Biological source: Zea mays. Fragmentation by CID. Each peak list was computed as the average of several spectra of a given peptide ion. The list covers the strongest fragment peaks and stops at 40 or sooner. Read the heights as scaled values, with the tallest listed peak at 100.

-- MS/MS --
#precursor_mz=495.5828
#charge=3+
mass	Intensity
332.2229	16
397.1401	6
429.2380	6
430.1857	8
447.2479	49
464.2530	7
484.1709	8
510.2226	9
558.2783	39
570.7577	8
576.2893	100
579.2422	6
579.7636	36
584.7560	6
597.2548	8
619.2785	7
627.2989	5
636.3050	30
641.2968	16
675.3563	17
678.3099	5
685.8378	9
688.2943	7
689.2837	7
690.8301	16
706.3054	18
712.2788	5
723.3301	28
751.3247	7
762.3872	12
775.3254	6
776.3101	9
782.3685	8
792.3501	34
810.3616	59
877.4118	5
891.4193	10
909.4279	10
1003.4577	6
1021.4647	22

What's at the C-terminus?
That is lysine (K).

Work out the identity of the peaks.
- y3, 332.22
- internal-HGSD, 397.14
- y4-H2O, 429.24
- internal-EN[+0.9840]GK, 430.19
- y4, 447.25
- b4, 464.25
- y5-H2O, 558.28
- y11-H2O^2, 570.76
- y5, 576.29
- y11^2, 579.76
- y12-H2O^2, 627.30
- y12^2, 636.31
- y6, 675.36
- y13^2, 685.84
- b7-NH3, 706.31
- b7, 723.33
- y7, 762.39
- a8, 782.37
- b8-H2O, 792.35
- b8, 810.36
- y8, 877.41
- b9-H2O, 891.42
- b9, 909.43
- y10-H2O, 1003.46
- y10, 1021.46

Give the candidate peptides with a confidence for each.
NVIHGSDSVEN[+0.9840]GKK
Posterior probability: 0.99
Lower-ranked matches: nothing close